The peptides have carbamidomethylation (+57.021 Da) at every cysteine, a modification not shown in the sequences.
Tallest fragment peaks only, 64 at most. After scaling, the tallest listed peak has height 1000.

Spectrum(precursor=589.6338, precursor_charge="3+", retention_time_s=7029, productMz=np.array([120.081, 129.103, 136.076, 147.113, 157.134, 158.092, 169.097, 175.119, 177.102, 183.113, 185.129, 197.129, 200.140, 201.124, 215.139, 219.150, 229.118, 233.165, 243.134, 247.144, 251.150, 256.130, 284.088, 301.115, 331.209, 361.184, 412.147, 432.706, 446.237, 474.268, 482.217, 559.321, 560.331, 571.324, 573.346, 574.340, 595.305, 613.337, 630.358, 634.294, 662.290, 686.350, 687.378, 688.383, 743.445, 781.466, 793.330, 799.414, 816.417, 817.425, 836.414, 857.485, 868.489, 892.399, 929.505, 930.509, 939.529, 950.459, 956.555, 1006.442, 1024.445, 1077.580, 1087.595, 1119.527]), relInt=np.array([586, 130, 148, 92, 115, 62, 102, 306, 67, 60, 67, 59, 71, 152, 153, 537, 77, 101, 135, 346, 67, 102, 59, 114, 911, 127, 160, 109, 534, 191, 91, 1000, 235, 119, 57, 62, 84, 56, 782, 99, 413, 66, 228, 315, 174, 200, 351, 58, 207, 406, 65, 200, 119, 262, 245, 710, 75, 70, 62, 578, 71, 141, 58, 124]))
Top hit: EN(+0.98)GQLHMVNLALDGVR
Posterior probability: 85%
Runners-up: ENGQ(+0.98)LHMVNLALDGVR - 15%
These differ only in where the modification sits.
Monoisotopic mass: 1765.8781 Da; Error: +0.8 ppm; Matched intensity: 51%; Protein match: Leucine-rich repeat-containing protein 42 (LRRC42, Q9Y546); Protein positions: 20-35; Taxon: Homo sapiens; Neutral mass: 1765.880 Da
Labelled peaks, assuming the first:
175.119 → y1
331.209 → y3
446.237 → y4
559.321 → y5
630.358 → y6
743.445 → y7
857.485 → y8
956.555 → y9
1087.595 → y10
1024.445 → b9
158.092 → y1-NH3
613.337 → y6-NH3
939.529 → y9-NH3
284.088 → b3-H2O
412.147 → b4-H2O
662.290 → b6-H2O
793.330 → b7-H2O
892.399 → b8-H2O
1006.442 → b9-H2O
1119.527 → b10-H2O
157.134 → int(LA-CO)
185.129 → int(LA)
201.124 → int(LD-CO)
229.118 → int(LD)
251.150 → int(LH)
301.115 → int(N(+0.98)GQ)
482.217 → int(HMVN)

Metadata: Origin (species): Homo sapiens. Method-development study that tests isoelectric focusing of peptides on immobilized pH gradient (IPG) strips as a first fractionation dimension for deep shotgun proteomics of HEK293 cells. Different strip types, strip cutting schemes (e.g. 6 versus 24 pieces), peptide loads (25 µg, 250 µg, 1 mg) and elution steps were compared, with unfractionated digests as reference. Sample details: run type: fraction series; strain: HEK293; material: cells; dose: 250 µg peptide; fraction: 02. Digestion was done with trypsin. Spectra were acquired by HCD fragmentation.